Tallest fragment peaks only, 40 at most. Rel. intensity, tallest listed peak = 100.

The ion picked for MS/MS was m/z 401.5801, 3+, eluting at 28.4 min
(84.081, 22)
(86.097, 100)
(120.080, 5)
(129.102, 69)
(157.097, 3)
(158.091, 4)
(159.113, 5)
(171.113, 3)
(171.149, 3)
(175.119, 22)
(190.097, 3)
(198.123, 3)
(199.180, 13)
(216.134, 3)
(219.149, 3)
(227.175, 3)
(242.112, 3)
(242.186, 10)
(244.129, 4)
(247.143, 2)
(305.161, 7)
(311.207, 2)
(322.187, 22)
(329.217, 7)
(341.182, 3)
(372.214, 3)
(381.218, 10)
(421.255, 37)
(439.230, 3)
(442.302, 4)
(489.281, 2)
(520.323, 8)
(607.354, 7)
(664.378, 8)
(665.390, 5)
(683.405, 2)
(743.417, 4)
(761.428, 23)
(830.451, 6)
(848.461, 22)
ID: ILKSPGSVVFR
Reliability: secure, 99%
Mods: none | Calculated monoisotopic mass: 1201.7183 Da | Mass error: +0.1 ppm | Intensity explained: 81% | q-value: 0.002 | Protein match: Renin receptor (ATP6AP2, O75787) | Protein's organism: Homo sapiens
Ions assigned: 84.081 imm. K-NH3, 86.097 imm. L/I, 120.080 imm. F, 158.091 y1-NH3, 175.119 y1, 198.123 KS-H2O internal, 199.180 a2, 216.134 KS internal, 219.149 VF-CO internal, 227.175 b2, 242.112 SPG internal, 242.186 LK internal, 244.129 GSV internal, 247.143 VF internal, 305.161 y2-NH3, 311.207 LKS-H2O internal, 322.187 y2, 329.217 LKS internal, 341.182 PGSV internal, 372.214 y7-H2O^2, 381.218 y7^2, 421.255 y3, 442.302 b4, 520.323 y4, 607.354 y5, 664.378 y6, 665.390 b7-H2O, 683.405 b7, 743.417 y7-H2O, 761.428 y7, 830.451 y8-H2O, 848.461 y8

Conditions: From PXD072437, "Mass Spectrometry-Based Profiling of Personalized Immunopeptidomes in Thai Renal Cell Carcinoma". The sample comes from Homo sapiens. Experimental condition: material: kidney tumour tissue; clinical group: renal cell carcinoma; extract: HLA class I immunopeptides (W6/32 immunoprecipitation); fraction: 2. Keep in mind that nobody digested this sample with a protease before measuring it. The instrument in this experiment was Q Exactive HF.